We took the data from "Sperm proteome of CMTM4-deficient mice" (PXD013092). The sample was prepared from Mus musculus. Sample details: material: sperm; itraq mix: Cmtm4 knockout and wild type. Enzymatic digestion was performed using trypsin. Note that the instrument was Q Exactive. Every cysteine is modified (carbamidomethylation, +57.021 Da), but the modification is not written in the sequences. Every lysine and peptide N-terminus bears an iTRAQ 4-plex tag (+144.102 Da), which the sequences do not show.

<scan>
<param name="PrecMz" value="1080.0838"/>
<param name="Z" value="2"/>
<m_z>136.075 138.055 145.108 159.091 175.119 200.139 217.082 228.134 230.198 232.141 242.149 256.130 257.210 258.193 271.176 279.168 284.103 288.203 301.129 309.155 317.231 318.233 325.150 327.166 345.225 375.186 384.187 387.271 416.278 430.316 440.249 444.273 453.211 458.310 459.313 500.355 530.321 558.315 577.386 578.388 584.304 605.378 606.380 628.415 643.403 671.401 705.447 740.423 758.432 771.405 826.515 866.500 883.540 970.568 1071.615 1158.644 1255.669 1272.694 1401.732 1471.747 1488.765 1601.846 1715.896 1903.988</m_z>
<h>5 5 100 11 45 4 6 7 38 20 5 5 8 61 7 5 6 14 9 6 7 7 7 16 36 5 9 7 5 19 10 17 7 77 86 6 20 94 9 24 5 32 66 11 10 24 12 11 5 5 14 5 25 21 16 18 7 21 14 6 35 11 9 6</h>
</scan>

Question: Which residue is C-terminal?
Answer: Arginine (R)

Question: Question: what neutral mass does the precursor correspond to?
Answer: 2158.153 Da. Working: subtract the proton mass 1.00728 from the m/z, then multiply by 2.

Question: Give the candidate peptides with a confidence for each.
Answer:
1. IWNLSENSTSGPTQLVLR (confident)

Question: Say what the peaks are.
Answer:
whole tag: 145.11
Imm-W: 159.09
y1: 175.12
int. NL-28: 200.14
int. SE: 217.08
int. NL: 228.13
a1: 230.20
int. QL: 242.15
int. GPT: 256.13
b1: 258.19
y2-17: 271.18
y2: 288.20
int. WN: 301.13
int. PTQ-18: 309.16
int. PTQ: 327.17
int. GPTQ: 384.19
y3: 387.27
a2: 416.28
int. PTQL: 440.25
b2: 444.27
y4: 500.36
a3: 530.32
b3: 558.32
y5: 628.42
a4: 643.40
b4: 671.40
b5-18: 740.42
b5: 758.43
y7: 826.52
y8: 883.54
y9: 970.57
y10: 1071.62
y11: 1158.64
y12-17: 1255.67
y12: 1272.69
y13: 1401.73
y14-17: 1471.75
y14: 1488.77
y15: 1601.85
y16: 1715.90

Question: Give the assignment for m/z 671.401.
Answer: The peak at m/z 671.401 comes from b4, that is, the first 4 residues (IWNL), charge 1+.

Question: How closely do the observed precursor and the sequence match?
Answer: Calculated m/z: 1080.0825; error: +1.2 ppm.